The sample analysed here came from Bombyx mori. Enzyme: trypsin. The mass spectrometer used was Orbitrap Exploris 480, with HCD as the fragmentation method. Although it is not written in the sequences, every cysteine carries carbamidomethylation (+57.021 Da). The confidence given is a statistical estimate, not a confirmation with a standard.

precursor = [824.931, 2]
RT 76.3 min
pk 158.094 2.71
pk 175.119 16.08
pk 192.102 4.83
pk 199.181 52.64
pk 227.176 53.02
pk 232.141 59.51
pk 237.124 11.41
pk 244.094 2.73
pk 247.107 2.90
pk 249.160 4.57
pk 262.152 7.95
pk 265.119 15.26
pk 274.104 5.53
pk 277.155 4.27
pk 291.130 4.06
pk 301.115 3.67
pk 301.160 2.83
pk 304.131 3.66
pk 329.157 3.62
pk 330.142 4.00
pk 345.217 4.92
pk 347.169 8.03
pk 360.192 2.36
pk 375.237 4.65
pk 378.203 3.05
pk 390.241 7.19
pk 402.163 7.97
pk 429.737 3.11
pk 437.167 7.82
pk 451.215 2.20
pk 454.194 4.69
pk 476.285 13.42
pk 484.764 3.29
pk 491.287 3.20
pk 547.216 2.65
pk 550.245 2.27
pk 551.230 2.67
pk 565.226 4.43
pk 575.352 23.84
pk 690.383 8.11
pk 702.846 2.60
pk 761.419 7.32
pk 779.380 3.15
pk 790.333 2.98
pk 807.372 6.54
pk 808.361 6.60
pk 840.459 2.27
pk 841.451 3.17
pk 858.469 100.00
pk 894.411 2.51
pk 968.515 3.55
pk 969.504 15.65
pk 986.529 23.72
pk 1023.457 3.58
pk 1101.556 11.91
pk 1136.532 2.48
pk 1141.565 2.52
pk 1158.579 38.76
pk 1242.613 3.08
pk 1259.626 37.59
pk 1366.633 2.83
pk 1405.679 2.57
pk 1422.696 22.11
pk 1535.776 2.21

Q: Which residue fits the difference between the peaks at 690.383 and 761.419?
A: The interval measures 71.036 and matches alanine (A), residue mass 71.037.

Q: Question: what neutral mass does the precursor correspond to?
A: The m/z less the proton mass (1.00728), all multiplied by 2, is 1647.847 Da.

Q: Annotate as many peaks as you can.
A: 175.119 (y1 +R), 262.152 (y2 +S), 375.237 (y3 +L), 476.285 (y4 +T), 575.352 (y5 +V), 690.383 (y6 +D), 761.419 (y7 +A), 858.469 (y8 +P), 429.737 (y8^2), 986.529 (y9 +Q), 1101.556 (y10 +D), 1158.579 (y11 +G), 1259.626 (y12 +T), 1422.696 (y13 +Y), 1535.776 (y14 +L), 227.176 (b2 +IL), 390.241 (b3 +Y), 491.287 (b4 +T), 158.094 (y1-17), 840.459 (y8-18), 841.451 (y8-17), 968.515 (y9-18), 969.504 (y9-17), 484.764 (y9-18^2), 702.846 (y13-18^2), 199.181 (a2), 237.124 (int. YT-28), 244.094 (int. DQ), 247.107 (int. YT-18), 249.160 (int. LY-28), 265.119 (int. YT), 274.104 (int. TGD), 277.155 (int. LY), 301.115 (int. GDQ), 360.192 (int. LYT-18), 378.203 (int. LYT), 402.163 (int. TGDQ), 437.167 (int. YTGD)

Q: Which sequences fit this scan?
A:
1. ILYTGDQPADVTLSR: near certain

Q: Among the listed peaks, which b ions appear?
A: b2, b3 and b4.